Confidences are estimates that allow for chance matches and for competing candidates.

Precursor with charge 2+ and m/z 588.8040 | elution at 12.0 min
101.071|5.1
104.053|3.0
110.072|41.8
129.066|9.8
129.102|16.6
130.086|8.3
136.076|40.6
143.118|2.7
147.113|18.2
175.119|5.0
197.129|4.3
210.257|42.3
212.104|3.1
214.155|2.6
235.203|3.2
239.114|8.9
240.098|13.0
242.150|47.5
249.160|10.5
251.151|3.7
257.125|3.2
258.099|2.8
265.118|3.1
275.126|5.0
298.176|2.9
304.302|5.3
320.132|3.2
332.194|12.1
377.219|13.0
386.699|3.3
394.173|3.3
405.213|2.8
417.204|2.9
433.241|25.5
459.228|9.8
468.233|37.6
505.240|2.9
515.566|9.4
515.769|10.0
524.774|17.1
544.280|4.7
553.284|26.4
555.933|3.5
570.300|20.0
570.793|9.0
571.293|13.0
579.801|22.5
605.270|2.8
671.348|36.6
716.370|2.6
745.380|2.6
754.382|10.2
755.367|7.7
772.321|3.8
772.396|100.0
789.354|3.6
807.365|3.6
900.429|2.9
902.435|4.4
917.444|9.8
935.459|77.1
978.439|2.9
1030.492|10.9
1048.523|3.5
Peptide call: AGLYTTHTGQK, secure
Mods: none | Matched intensity: 78% | Backbone bonds with an ion: 10 of 10 | Neutral mass: 1175.593 Da
Peaks accounted for:
- 147.113: y1+ +K
- 332.194: y3+ +GQ
- 433.241: y4+ +T
- 570.300: y5+ +H
- 671.348: y6+ +T
- 772.396: y7+ +T
- 386.699: y7++
- 935.459: y8+ +Y
- 468.233: y8++
- 524.774: y9++ +L
- 553.284: y10++ +G
- 129.066: b2+ +AG
- 242.150: b3+ +L
- 405.213: b4+ +Y
- 902.435: b9+
- 1030.492: b10+ +Q
- 129.102: y1-H2O+
- 130.086: y1-NH3+
- 754.382: y7-H2O+
- 755.367: y7-NH3+
- 917.444: y8-H2O+
- 459.228: y8-H2O++
- 515.769: y9-H2O++
- 544.280: y10-H2O++
- 101.071: a2+
- 214.155: a3+
- 377.219: a4+
- 579.801: parent-H2O++
- 239.114: int TH
- 265.118: int YT
- 110.072: imm(H)
- 136.076: imm(Y)

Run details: The sample material stems from Homo sapiens. The sample: strain: U2OS; material: cells; method: Q Exactive HF; fraction: F2. Proteins were cut into peptides with trypsin. Precursor fragmentation: HCD.